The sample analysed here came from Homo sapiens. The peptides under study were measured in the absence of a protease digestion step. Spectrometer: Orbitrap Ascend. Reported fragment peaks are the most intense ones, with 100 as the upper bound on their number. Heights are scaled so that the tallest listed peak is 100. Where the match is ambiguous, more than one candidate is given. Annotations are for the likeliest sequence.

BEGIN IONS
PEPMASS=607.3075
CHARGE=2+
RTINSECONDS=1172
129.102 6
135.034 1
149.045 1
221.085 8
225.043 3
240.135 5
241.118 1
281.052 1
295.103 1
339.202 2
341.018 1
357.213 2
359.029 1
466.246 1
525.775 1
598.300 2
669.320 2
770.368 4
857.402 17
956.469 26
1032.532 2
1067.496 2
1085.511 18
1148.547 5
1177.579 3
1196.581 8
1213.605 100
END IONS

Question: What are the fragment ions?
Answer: 669.320 is y5 | 770.368 is y6 +T | 857.402 is y7 +S | 956.469 is y8 +V | 1085.511 is y9 +E | 357.213 is b3 +KEV | 466.246 is b8(2+) | 1032.532 is b9 +T | 1067.496 is y9-H2O | 240.135 is b2-H2O | 241.118 is b2-NH3 | 339.202 is b3-H2O | 598.300 is p-H2O(2+) | 1213.605 is p

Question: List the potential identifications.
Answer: KEVSTTERTY (confidence 0.99)

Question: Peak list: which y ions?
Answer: y5, y6, y7, y8 and y9.

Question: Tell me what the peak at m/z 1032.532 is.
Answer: The ion b9 accounts for m/z 1032.532: the first 9 residues (KEVSTTERT), charge 1+.